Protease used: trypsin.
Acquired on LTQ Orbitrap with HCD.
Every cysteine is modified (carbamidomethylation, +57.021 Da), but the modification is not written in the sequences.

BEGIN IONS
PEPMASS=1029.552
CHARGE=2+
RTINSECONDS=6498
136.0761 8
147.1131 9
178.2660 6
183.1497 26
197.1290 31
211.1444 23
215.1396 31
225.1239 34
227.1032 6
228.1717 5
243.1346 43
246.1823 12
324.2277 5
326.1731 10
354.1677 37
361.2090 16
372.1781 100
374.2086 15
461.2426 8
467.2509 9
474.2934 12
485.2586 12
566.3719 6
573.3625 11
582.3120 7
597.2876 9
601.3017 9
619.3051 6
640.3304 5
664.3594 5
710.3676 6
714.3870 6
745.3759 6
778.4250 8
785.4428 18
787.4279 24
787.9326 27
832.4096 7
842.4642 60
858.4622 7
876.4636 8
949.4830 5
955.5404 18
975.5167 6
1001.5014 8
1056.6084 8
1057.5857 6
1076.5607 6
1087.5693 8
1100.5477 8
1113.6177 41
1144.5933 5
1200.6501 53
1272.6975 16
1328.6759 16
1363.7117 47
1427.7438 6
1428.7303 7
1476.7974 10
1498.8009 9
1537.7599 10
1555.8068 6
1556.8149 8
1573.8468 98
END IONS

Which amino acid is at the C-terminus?
Lysine, i.e. K.

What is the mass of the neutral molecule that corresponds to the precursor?
2057.089 Da, found by subtracting 1.00728 from the m/z and multiplying the difference by 2.

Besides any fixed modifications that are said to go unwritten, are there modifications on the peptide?
No, none.

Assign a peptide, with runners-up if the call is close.
#1 EIELPIYSGTLGPDVIDVK | 99%

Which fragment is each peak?
mz,ion
147.1131,y1+
246.1823,y2+
361.2090,y3+
474.2934,y4+
573.3625,y5+
785.4428,y7+
842.4642,y8+
955.5404,y9+
1113.6177,y11+
1200.6501,y12+
1363.7117,y13+
1476.7974,y14+
1573.8468,y15+
787.4279,y15++
243.1346,b2+
372.1781,b3+
485.2586,b4+
582.3120,b5+
858.4622,b7+
228.1717,y2-H2O+
1556.8149,y15-NH3+
778.4250,y15-H2O++
225.1239,b2-H2O+
354.1677,b3-H2O+
467.2509,b4-H2O+
215.1396,a2+
183.1497,int. LP-CO
211.1444,int. LP
324.2277,int. LPI
374.2086,int. PIY
461.2426,int. PIYS
136.0761,imm(Y)
787.9326,y15++ iso1